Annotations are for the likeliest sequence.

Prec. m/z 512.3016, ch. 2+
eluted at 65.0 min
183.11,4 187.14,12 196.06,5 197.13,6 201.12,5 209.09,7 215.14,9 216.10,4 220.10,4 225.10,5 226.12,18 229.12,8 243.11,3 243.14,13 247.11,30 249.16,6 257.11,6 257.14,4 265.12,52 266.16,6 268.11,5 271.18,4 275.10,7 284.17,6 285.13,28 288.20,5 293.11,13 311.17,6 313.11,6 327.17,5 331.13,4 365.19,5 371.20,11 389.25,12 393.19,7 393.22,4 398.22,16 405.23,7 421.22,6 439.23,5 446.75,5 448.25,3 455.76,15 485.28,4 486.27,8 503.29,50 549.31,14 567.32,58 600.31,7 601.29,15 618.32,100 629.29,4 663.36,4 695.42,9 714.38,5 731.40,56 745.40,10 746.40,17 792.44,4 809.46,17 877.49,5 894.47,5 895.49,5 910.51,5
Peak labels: 284.17 -> y2, 371.20 -> y3, 567.32 -> y5, 695.42 -> y6, 809.46 -> y7, 405.23 -> y7++, 910.51 -> y8, 455.76 -> y8++, 215.14 -> b2, 877.49 -> b8, 266.16 -> y2-H2O, 549.31 -> y5-H2O, 792.44 -> y7-NH3, 446.75 -> y8-H2O++, 197.13 -> b2-H2O, 311.17 -> b3-H2O, 187.14 -> a2, 503.29 -> p-H2O++, 421.22 -> int(PVSH)
Top hit: LTNKPVSHK (99%)
Chemical formula: C45H78N14O13
Calculated mass: 1022.5873 Da
Precursor mass error: +1.3 ppm
Backbone bonds with an ion: 7 of 8
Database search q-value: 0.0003

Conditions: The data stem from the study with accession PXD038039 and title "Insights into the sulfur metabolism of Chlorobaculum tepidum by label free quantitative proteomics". Origin (species): Chlorobaculum tepidum TLS. Digestion: trypsin. Ions fragmented via HCD.